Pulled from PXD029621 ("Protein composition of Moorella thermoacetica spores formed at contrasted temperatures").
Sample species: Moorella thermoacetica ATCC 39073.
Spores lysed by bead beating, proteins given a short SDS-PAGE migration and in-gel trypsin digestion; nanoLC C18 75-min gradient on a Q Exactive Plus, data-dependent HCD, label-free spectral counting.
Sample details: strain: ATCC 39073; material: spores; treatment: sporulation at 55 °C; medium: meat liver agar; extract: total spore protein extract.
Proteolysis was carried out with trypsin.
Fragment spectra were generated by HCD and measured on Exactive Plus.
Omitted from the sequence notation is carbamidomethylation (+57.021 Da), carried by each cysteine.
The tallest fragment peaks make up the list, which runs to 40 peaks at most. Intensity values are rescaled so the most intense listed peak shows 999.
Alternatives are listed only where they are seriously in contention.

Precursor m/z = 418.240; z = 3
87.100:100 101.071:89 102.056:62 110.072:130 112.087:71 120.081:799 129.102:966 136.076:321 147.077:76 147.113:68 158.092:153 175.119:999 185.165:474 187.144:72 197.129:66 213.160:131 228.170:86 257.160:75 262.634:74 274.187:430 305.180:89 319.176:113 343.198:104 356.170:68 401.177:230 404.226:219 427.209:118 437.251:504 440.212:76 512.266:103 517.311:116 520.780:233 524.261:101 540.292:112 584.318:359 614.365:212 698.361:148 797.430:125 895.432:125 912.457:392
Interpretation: IVKDVNFYVR
How sure: very high
Runners-up: none close
Chemical formula: C59H93N15O15; Monoisotopic mass: 1251.6976 Da; Backbone bonds with an ion: 8 of 9; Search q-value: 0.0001; From protein: Xylose import ATP-binding protein XylG (xylG, Q2RGX2); Species: Moorella thermoacetica; Observed mass: 1251.698 Da; Order not fixed by the main ion series: I1-V2
Fragment matches:
ion	m/z
Imm-R-NH3	112.087
Imm-F	120.081
Imm-Y	136.076
y1-NH3	158.092
y1	175.119
a2	185.165
b2	213.160
int(VK)	228.170
y2-NH3	257.160
y2	274.187
int(VKD)	343.198
y3	437.251
y8-NH3++	512.266
y8++	520.780
y4	584.318
y5	698.361
y6	797.430
y7-NH3	895.432
y7	912.457